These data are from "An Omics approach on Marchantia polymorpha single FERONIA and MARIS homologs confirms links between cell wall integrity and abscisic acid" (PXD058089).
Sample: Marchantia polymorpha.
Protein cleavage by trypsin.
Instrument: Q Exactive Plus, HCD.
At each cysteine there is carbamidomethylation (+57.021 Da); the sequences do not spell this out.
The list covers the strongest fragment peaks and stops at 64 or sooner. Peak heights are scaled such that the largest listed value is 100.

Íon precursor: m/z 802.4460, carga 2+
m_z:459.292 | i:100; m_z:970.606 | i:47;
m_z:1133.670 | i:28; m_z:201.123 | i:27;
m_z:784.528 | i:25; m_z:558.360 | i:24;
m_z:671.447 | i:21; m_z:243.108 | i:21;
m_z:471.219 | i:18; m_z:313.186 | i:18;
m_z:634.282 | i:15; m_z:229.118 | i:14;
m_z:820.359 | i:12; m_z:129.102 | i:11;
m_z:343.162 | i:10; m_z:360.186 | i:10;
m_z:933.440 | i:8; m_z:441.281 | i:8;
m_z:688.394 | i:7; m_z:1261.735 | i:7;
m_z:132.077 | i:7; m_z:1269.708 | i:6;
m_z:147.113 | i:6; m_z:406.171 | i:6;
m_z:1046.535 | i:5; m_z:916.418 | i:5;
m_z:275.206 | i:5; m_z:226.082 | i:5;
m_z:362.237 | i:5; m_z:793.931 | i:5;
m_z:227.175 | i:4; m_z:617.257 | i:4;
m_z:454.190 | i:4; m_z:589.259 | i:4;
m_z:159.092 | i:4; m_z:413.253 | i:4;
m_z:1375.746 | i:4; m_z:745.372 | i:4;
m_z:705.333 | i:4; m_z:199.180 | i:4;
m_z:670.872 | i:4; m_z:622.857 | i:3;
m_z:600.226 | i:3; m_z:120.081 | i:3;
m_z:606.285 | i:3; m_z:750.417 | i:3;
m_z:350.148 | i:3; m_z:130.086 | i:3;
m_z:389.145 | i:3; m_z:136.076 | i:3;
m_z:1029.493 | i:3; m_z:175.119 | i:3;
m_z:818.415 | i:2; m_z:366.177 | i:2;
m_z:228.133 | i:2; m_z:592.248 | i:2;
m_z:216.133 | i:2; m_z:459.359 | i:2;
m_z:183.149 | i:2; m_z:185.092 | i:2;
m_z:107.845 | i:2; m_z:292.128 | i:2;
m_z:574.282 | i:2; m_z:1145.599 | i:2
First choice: DLNQYWIIVPSKK
Reliability: high, 99%
Other candidates: n/a
Mods: none | Molecular formula: C76H118N18O20 | Calculated monoisotopic mass: 1602.8770 Da | Precursor mass error: +0.3 ppm | Intensity explained: 87% | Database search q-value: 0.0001 | Order not fixed by the main ion series: D1-L2
Peak assignments: y4 459.292 | y8 970.606 | y9 1133.670 | a2 201.123 | y7 784.528 | y5 558.360 | y6 671.447 | int(NQ) 243.108 | b4 471.219 | int(PSK) 313.186 | b5 634.282 | b2 229.118 | b6 820.359 | y1-H2O 129.102 | b3 343.162 | b7 933.440 | y4-H2O 441.281 | y11^2 688.394 | y10 1261.735 | y1 147.113 | int(NQY) 406.171 | b8 1046.535 | b7-NH3 916.418 | y2 275.206 | y3 362.237 | precursor-NH3^2 793.931 | int(II) 227.175 | b5-NH3 617.257 | b4-NH3 454.190 | imm. W 159.092 | int(WII) 413.253 | int(II-CO) 199.180 | y10-NH3^2 622.857 | a5 606.285 | int(YW) 350.148 | y1-NH3 130.086 | imm. Y 136.076 | b8-NH3 1029.493 | int(LN) 228.133 | int(NQYW) 592.248 | int(SK) 216.133 | int(PS) 185.092 | int(QY) 292.128 | b9 1145.599